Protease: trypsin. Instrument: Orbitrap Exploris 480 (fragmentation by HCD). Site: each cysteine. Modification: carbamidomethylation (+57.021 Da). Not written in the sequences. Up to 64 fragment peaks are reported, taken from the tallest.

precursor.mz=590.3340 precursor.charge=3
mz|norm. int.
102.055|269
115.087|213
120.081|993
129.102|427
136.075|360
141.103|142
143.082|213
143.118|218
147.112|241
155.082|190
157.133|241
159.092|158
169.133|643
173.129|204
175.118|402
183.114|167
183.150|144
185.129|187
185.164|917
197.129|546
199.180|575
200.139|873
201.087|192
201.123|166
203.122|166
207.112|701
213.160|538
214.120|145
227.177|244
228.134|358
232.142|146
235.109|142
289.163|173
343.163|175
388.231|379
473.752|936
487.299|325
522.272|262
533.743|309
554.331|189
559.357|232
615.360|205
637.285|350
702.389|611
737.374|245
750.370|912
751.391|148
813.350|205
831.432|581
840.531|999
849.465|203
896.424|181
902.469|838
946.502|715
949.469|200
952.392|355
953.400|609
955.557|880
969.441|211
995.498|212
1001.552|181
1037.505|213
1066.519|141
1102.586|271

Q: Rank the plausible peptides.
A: LVAAAAGITVAESQVVNR
Confidence in the match: 0.99

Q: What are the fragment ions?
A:
ion	m/z
imm. E	102.06
y1	175.12
a2	185.16
b2	213.16
AAA internal	214.12
y2	289.16
y3	388.23
y4	487.30
b7	554.33
y5	615.36
y6	702.39
y7	831.43
y8	902.47
y10	1102.59

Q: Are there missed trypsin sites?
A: None.

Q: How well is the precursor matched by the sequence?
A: Calculated m/z: 590.3354; error: -2.3 ppm.

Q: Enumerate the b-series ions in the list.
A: b2 and b7.